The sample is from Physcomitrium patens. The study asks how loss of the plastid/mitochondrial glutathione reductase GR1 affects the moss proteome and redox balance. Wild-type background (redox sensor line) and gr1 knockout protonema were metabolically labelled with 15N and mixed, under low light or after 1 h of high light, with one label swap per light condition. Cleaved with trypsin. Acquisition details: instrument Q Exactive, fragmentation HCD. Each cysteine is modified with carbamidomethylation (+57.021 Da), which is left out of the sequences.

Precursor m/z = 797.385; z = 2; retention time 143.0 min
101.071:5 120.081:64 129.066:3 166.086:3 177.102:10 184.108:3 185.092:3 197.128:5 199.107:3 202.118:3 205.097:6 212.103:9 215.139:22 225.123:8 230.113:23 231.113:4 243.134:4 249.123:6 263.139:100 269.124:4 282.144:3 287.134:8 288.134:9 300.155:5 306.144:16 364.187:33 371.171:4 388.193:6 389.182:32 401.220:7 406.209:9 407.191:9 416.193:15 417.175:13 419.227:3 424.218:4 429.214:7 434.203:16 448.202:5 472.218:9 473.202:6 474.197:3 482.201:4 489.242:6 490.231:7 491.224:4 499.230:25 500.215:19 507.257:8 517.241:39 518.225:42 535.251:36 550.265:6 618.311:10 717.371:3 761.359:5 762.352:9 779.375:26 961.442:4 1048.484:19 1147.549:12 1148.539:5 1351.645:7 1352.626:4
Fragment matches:
imm(F): 120.081
a2: 215.139
b2-H2O: 225.123
b2: 243.134
b3-H2O: 282.144
b3: 300.155
b4-H2O: 429.214
y4: 448.202
y9-H2O(2+): 472.218
y6: 618.311
y7: 717.371
y9: 961.442
y10: 1048.484
y11: 1147.549
y13: 1351.645
Possible sequences:
- EIGFVSDEVGLDADK (99%)
Chemical formula: C69H108N16O27; Calculated mass: 1592.7570 Da; Share of listed intensity explained: 22%; Bonds covered: 8 of 14; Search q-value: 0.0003; Protein's organism: Physcomitrium patens